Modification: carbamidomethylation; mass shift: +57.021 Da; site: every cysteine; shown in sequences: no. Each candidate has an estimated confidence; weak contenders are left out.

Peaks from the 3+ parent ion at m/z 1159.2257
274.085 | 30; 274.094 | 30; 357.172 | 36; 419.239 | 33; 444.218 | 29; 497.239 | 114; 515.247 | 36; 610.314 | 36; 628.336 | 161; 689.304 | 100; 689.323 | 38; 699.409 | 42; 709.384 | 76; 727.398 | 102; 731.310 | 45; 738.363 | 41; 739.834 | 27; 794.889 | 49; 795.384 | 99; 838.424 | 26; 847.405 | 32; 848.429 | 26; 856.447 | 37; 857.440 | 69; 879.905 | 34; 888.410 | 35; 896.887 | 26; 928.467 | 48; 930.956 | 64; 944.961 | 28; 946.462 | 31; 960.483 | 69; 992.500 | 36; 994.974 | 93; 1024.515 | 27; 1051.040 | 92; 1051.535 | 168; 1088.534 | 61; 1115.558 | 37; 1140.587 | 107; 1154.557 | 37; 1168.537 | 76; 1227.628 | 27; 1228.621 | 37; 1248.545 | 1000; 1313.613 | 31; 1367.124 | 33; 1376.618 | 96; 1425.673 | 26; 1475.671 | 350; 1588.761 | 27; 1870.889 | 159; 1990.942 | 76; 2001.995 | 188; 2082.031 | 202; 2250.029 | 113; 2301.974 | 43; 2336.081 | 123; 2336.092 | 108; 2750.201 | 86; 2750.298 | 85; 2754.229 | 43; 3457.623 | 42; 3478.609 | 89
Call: EQVSALVENAVSGNSMGTLIVQPSGCGEQNMIR 0.90
Chemical formula: C142H239N43O52S3 | Monoisotopic mass: 3474.6541 Da | Precursor error: +0.3 ppm | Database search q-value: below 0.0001 | Measured neutral mass: 3474.655 Da | Order not shown by the fragments: E1-V3, S4-A5, N9-V11, G13-S15, M16-L19, P23-C26, G27-N30, M31-R33
Peak labels:
1248.545,y11
1475.671,y13
2082.031,b21-H2O
628.336,b6
1870.889,b19-NH3
2336.081,y22
497.239,b5-H2O
1140.587,b11
727.398,b7
1376.618,y12
709.384,b7-H2O
1168.537,y22++
1990.942,y18
794.889,y14++
856.447,b8
1228.621,b12 M+1
515.247,b5
357.172,b3
610.314,b6-H2O
419.239,y3
847.405,y7
1227.628,b12
1588.761,y14
1024.515,b10-NH3
838.424,b8-H2O

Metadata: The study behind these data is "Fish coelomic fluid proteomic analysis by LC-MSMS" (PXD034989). Digestion of the proteins employed trypsin. Acquisition instrument: timsTOF Pro.